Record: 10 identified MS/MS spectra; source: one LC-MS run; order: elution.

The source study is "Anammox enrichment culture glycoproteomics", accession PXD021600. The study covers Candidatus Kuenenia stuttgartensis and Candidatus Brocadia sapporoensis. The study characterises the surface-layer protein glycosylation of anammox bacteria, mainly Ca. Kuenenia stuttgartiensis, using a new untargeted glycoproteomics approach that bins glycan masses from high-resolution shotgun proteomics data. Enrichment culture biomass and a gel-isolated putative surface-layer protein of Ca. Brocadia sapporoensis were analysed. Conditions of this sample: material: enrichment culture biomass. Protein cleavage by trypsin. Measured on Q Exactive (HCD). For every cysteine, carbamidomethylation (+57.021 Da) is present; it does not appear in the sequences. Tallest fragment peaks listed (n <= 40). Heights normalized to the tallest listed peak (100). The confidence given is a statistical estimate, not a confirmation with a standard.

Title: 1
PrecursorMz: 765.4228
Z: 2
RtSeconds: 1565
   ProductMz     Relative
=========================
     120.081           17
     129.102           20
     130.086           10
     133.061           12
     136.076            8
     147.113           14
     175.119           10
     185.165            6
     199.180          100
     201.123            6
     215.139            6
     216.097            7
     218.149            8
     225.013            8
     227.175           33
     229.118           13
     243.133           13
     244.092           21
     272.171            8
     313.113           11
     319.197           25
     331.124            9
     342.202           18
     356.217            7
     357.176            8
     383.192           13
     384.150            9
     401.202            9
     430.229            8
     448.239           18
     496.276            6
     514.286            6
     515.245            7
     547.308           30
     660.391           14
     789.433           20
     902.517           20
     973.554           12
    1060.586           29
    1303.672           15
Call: ILDQSALEIVETAK - 99%
Fragment annotation: y1-H2O 129.102 | y1-NH3 130.086 | y1 147.113 | a2 199.180 | y2-NH3 201.123 | internal LE-CO 215.139 | internal QS 216.097 | y2 218.149 | b2 227.175 | internal LD 229.118 | internal LE 243.133 | internal DQ 244.092 | internal DQS-H2O 313.113 | y3 319.197 | internal DQS 331.124 | b3 342.202 | internal LEI 356.217 | internal LDQ 357.176 | internal SALE 401.202 | y4-H2O 430.229 | y4 448.239 | y5 547.308 | y6 660.391 | y7 789.433 | y8 902.517 | y9 973.554 | y10 1060.586 | y12 1303.672

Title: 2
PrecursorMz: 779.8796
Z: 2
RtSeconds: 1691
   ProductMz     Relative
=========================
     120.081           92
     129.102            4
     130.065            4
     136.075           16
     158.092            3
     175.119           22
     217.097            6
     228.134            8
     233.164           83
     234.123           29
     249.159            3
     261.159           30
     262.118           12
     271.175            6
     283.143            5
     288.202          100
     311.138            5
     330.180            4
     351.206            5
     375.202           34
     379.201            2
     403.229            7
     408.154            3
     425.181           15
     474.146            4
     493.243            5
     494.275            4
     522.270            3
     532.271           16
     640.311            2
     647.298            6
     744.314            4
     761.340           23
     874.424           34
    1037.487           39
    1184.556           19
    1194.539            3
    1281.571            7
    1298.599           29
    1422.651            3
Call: FINFYLNDEDIR - 99%
Fragment annotation: immonium F 120.081 | immonium Y 136.075 | y1-NH3 158.092 | y1 175.119 | internal IN 228.134 | a2 233.164 | internal NF-CO 234.123 | b2 261.159 | internal NF 262.118 | y2-NH3 271.175 | internal FY-CO 283.143 | y2 288.202 | internal FY 311.138 | b3 375.202 | y3 403.229 | internal NFY 425.181 | internal NDED 474.146 | a4 494.275 | b4 522.270 | y4 532.271 | y5 647.298 | y6-NH3 744.314 | y6 761.340 | y7 874.424 | y8 1037.487 | y9 1184.556 | y10-NH3 1281.571 | y10 1298.599

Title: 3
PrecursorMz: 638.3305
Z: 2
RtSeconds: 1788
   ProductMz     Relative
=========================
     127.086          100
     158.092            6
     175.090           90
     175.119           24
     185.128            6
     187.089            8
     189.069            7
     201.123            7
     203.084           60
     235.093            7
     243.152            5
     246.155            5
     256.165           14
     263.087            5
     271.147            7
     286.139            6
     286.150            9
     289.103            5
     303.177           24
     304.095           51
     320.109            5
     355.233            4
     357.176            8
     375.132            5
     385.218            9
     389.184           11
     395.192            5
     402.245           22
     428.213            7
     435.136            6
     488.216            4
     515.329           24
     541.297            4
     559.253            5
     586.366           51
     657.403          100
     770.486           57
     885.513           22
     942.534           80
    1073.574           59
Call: AMMGDIAALVGAR - 99%
Fragment annotation: y1-NH3 158.092 | a2 175.090 | y1 175.119 | internal IA 185.128 | internal MG 189.069 | b2 203.084 | internal MM-CO 235.093 | y2 246.155 | internal IAA 256.165 | internal MM 263.087 | internal GDI 286.139 | y3-NH3 286.150 | y3 303.177 | internal MGD 304.095 | internal MMG 320.109 | internal AALV 355.233 | internal GDIA 357.176 | y4-NH3 385.218 | y4 402.245 | internal MMGD 435.136 | y5 515.329 | y6 586.366 | y7 657.403 | y8 770.486 | y9 885.513 | y10 942.534 | y11 1073.574

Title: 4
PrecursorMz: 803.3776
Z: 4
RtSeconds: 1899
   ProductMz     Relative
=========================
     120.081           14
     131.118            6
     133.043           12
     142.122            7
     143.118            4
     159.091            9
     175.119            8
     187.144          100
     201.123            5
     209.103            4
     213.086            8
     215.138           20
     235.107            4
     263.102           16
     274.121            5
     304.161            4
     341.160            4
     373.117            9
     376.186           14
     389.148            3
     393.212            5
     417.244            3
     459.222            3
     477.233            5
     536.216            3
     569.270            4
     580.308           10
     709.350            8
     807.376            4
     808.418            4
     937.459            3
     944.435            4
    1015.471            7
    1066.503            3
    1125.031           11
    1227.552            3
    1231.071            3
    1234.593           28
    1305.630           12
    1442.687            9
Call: TIFDLCPDPGWLDTHHAPAEEVEYIER - 99%
Fragment annotation: immonium F 120.081 | immonium C(cam) 133.043 | immonium W 159.091 | y1 175.119 | a2 187.144 | internal HA 209.103 | internal PD 213.086 | b2 215.138 | internal FD-CO 235.107 | internal FD 263.102 | internal LC 274.121 | y2 304.161 | internal PGW 341.160 | internal CPD 373.117 | internal IFD 376.186 | internal DLC 389.148 | y3 417.244 | b4-H2O 459.222 | b4 477.233 | internal FDLC 536.216 | y9++ 569.270 | y4 580.308 | y5 709.350 | y6 808.418 | y7 937.459 | y8 1066.503 | y19++ 1125.031 | y21++ 1231.071 | y10 1234.593 | y11 1305.630 | y12 1442.687

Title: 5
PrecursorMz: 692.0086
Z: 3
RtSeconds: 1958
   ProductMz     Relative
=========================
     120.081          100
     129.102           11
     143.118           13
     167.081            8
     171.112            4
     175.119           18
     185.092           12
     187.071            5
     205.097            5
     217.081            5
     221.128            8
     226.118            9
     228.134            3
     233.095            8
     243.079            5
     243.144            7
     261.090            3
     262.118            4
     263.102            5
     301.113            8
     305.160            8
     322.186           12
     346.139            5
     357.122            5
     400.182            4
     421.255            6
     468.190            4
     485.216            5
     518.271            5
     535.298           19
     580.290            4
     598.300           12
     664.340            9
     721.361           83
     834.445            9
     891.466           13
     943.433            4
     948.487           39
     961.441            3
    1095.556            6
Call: EMNKLFDTFGGIGENVFR - 99%
Fragment annotation: immonium F 120.081 | internal GI-CO 143.118 | internal GI 171.112 | y1 175.119 | internal GE 187.071 | internal FG 205.097 | internal DT 217.081 | internal GGI 228.134 | a2 233.095 | b2-H2O 243.079 | internal NK 243.144 | b2 261.090 | internal FGG 262.118 | internal FD 263.102 | internal GEN 301.113 | y2-NH3 305.160 | y2 322.186 | b3-H2O 357.122 | internal GENV 400.182 | y3 421.255 | b4-H2O 485.216 | y4-NH3 518.271 | y4 535.298 | b5-H2O 598.300 | y5 664.340 | y6 721.361 | y7 834.445 | y8 891.466 | y9 948.487 | b8-H2O 961.441 | y10 1095.556

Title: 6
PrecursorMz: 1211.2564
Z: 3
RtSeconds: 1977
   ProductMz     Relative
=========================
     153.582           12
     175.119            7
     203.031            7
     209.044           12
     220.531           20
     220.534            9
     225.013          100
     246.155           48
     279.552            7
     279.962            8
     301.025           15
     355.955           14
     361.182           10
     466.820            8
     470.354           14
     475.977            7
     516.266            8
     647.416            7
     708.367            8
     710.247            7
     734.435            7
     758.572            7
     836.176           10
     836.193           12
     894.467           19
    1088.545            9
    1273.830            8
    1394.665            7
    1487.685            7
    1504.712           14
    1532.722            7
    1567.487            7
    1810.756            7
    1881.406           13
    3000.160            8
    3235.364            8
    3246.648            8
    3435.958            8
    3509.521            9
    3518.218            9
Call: TDLPGPFHITMSPDGSTLFISNQSGHSVTFVDAR - 90%
Fragment annotation: y1 175.119 | y2 246.155 | y3 361.182 | y9++ 516.266 | y6 708.367 | y8 894.467 | y10 1088.545 | b13 1394.665 | y14-NH3 1487.685 | y14 1504.712

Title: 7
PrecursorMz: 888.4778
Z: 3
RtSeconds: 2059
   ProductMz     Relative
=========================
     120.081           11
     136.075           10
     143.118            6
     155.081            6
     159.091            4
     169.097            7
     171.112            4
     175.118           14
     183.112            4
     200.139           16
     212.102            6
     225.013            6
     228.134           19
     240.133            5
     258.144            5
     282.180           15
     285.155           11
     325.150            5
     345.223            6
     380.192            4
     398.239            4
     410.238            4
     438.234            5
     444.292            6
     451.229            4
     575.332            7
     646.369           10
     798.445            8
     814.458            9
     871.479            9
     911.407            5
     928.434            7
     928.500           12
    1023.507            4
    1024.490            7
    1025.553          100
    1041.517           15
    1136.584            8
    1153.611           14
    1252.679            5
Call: NLGLENETGIIVSAVQPGGPAAMVGIR - 99%
Fragment annotation: internal LG-CO 143.118 | internal PG 155.081 | internal PA 169.097 | internal LG 171.112 | y1 175.118 | a2 200.139 | internal PGG 212.102 | b2 228.134 | internal PAA 240.133 | internal VSA 258.144 | b3 285.155 | y3 345.223 | internal PGGPA 380.192 | b4 398.239 | y4 444.292 | internal PGGPAA 451.229 | y5 575.332 | y6 646.369 | y8 814.458 | y9 871.479 | b9-NH3 911.407 | b9 928.434 | y10 928.500 | b10-H2O 1023.507 | b10-NH3 1024.490 | y11 1025.553 | b10 1041.517 | b11-H2O 1136.584 | y12 1153.611 | y13 1252.679

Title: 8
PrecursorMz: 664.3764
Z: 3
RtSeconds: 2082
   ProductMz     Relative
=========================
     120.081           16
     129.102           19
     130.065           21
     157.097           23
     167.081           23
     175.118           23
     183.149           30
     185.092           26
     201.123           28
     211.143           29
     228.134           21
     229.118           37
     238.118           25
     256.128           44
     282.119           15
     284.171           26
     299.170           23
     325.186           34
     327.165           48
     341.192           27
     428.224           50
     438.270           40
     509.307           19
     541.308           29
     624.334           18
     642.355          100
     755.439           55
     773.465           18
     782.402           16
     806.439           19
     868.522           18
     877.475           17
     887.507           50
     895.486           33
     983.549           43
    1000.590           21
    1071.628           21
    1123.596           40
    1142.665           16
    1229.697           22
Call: IPINLADSAIDLLTLSGHK - 98%
Fragment annotation: y1-H2O 129.102 | a2 183.149 | internal LS 201.123 | b2 211.143 | internal IN 228.134 | internal ID 229.118 | internal SGH 282.119 | y2 284.171 | internal NLA 299.170 | internal PIN 325.186 | y3 341.192 | y4 428.224 | b4 438.270 | internal PINLA 509.307 | y5 541.308 | internal PINLAD 624.334 | y6 642.355 | y7 755.439 | b8-H2O 806.439 | y8 868.522 | b9-H2O 877.475 | b9 895.486 | y9 983.549 | b11 1123.596

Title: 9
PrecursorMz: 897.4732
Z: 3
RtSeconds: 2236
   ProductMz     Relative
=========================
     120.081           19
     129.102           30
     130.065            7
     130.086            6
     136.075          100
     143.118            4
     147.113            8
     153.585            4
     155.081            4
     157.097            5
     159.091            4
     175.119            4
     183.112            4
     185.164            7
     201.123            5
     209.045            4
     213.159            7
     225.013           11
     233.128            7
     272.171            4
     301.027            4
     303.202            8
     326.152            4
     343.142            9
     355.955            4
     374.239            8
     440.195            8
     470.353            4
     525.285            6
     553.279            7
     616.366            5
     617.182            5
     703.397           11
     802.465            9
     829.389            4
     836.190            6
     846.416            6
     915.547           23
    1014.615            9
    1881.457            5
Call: GVYPPMNIFEKDGDLVLVSELAGVK - 90%
Fragment annotation: immonium F 120.081 | a2 129.102 | y1-NH3 130.086 | immonium Y 136.075 | y1 147.113 | b2 157.097 | internal LV-CO 185.164 | internal LV 213.159 | y3 303.202 | internal PPM 326.152 | internal PMN 343.142 | y4 374.239 | internal PPMN 440.195 | internal PPMNI 553.279 | y6 616.366 | y7 703.397 | y8 802.465 | y9 915.547 | y10 1014.615

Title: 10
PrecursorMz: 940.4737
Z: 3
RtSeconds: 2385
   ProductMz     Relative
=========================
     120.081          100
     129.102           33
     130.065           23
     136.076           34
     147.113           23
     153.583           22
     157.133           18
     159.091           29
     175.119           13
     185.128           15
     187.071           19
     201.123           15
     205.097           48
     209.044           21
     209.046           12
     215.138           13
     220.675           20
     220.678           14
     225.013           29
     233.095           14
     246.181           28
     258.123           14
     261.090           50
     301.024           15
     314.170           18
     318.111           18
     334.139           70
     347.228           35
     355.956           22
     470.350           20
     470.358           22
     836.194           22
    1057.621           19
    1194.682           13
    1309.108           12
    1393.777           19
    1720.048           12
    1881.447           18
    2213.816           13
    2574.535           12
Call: FGEMEVWALEAYGAAHNLQELLTVK - 90%
Fragment annotation: immonium F 120.081 | y1-H2O 129.102 | immonium Y 136.076 | y1 147.113 | internal AL-CO 157.133 | immonium W 159.091 | internal AL 185.128 | internal GE 187.071 | internal TV 201.123 | b2 205.097 | internal LT 215.138 | internal EM-CO 233.095 | y2 246.181 | internal WA 258.123 | internal EM 261.090 | internal ALE 314.170 | internal GEM 318.111 | b3 334.139 | y3 347.228 | y9 1057.621 | y10 1194.682 | y13 1393.777